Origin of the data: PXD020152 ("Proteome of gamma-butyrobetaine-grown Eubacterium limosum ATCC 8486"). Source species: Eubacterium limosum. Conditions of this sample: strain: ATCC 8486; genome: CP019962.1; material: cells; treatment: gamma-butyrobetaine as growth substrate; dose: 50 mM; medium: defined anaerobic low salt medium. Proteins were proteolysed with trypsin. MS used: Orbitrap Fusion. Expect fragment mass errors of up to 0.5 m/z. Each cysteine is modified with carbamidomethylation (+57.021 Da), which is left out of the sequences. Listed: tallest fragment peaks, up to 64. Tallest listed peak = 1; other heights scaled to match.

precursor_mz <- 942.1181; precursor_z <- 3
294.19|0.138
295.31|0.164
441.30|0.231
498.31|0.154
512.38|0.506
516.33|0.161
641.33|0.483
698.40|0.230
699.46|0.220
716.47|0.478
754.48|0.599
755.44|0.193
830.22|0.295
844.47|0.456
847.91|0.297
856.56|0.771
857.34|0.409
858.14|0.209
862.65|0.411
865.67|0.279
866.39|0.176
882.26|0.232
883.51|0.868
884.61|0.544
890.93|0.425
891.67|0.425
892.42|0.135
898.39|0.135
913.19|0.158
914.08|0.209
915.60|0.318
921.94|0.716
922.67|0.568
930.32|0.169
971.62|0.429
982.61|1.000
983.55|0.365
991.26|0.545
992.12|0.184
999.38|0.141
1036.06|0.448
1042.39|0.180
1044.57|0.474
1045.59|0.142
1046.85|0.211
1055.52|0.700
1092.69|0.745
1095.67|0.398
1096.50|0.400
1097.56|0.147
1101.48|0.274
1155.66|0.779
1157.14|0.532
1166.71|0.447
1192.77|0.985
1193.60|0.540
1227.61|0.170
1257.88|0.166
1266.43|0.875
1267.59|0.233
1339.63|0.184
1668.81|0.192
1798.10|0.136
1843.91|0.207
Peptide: N(+0.98)GETITVQAEGPDEDTAIVELEAFFK 95%
Modified residues: deamidation on N1
Theoretical neutral mass: 2823.3338 Da
Precursor mass error: -0.5 ppm
Share of listed intensity explained: 69%
Protein match: HPr family phosphocarrier protein (B2M23_13050, A0AAC9W3T3)
Residues the ladder does not order: N1-I5, T6-V7, P12-T16
Fragment assignments: 294.19 is y2, 441.30 is y3, 498.31 is b5-H2O, 512.38 is y4, 516.33 is b5, 641.33 is y5, 698.40 is b7-H2O, 716.47 is b7, 754.48 is y6, 755.44 is y6 isotope, 830.22 is b16(2+), 844.47 is b8, 856.56 is b17-H2O(2+), 862.65 is y15(2+), 865.67 is b17(2+), 866.39 is y7-NH3, 883.51 is y7, 884.61 is y7 isotope, 890.93 is y16(2+), 898.39 is b9-NH3, 913.19 is b18-H2O(2+), 915.60 is b9, 921.94 is b18(2+), 971.62 is b19(2+), 982.61 is y8, 983.55 is y8 isotope, 991.26 is y18(2+), 1036.06 is b20(2+), 1044.57 is b10, 1045.59 is b10 isotope, 1092.69 is b21(2+), 1095.67 is y9, 1101.48 is b11, 1157.14 is b22(2+), 1166.71 is y10, 1192.77 is b23(2+), 1266.43 is b24(2+), 1339.63 is b25(2+)